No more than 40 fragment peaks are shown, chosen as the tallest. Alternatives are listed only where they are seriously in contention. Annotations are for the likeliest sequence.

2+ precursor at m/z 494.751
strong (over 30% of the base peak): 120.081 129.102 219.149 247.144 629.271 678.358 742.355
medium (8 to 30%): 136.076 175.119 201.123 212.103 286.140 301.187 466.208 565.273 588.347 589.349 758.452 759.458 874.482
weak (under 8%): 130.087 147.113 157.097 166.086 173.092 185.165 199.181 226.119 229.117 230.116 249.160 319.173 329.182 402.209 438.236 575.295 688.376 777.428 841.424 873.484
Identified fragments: 175.119 (y1); 319.173 (y3); 466.208 (y4); 629.271 (y5); 742.355 (y6); 841.424 (y7); 247.144 (b2); 402.209 (y4-CH4SO); 565.273 (y5-CH4SO); 678.358 (y6-CH4SO); 777.428 (y7-CH4SO); 219.149 (a2); 120.081 (immonium F); 136.076 (immonium Y)
Interpretation: FVLYM[Oxidation]GSR (99%)
Chemical formula: C45H69N11O12S
Theoretical neutral mass: 987.4848 Da
Matched intensity: 65%
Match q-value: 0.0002
Order not fixed by the main ion series: G6-S7

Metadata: Sample details: strain: H9c2. The protein sample was treated with trypsin for digestion. Acquired with HCD fragmentation.